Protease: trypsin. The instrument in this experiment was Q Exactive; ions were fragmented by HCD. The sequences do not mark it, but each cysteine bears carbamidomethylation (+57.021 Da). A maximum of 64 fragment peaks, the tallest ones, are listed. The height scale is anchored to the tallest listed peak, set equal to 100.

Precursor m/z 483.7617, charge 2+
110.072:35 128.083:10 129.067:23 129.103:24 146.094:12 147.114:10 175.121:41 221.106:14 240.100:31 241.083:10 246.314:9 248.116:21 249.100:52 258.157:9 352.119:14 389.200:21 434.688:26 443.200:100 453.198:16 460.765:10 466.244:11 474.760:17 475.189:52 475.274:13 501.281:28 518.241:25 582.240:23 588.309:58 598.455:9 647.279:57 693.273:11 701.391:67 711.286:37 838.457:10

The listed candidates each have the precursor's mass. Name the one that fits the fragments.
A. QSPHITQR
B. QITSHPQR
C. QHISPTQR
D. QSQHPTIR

C

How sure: 0.99
Fragment annotation: 701.391 [y6] | 588.309 [y5] | 249.100 [b2-NH3] | 175.121 [y1] | 110.072 [immonium H] | 501.281 [y4] | 248.116 [b2-H2O] | 474.760 [p-H2O++] | 466.244 [b4] | 838.457 [y7]